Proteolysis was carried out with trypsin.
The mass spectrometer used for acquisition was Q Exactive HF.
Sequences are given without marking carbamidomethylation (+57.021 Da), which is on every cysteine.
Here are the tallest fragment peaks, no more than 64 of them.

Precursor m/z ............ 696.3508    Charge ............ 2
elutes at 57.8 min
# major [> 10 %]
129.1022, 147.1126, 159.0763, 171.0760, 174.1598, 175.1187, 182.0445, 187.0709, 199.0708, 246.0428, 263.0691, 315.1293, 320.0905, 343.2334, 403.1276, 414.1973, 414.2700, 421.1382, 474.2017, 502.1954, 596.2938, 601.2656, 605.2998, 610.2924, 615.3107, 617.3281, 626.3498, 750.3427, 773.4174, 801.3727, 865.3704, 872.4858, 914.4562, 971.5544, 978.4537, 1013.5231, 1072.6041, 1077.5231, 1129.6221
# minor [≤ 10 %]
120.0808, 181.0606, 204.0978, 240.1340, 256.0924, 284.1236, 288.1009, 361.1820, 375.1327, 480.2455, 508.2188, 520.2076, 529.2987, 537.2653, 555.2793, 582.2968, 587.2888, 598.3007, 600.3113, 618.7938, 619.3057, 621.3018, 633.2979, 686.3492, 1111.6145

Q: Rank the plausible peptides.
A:
- DM(+15.99)GTVVFPDAPVK 99%

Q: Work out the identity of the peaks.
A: 147.1126 y(1), 343.2334 y(3), 414.2700 y(4), 529.2987 y(5), 626.3498 y(6), 773.4174 y(7), 872.4858 y(8), 971.5544 y(9), 1072.6041 y(10), 1129.6221 y(11), 263.0691 b(2), 320.0905 b(3), 421.1382 b(4), 520.2076 b(5), 129.1022 y(1)-H2O, 1111.6145 y(11)-H2O, 199.0708 b(2)-CH4SO, 256.0924 b(3)-CH4SO, 403.1276 b(4)-H2O, 502.1954 b(5)-H2O, 555.2793 b(6)-CH4SO, 601.2656 b(6)-H2O, 159.0763 internal GT, 284.1236 internal PDA, 480.2455 internal PDAPV, 120.0808 immonium F
Probable co-eluting peptide: DAQVLDELM(+15.99)GER/2 at m/z 696.33, with 175.1187 y(1), 187.0709 b(2), 315.1293 b(3), 361.1820 y(3), 414.1973 b(4), 508.2188 y(4), 621.3018 y(5), 750.3427 y(6), 865.3704 y(7), 978.4537 y(8), 1077.5231 y(9)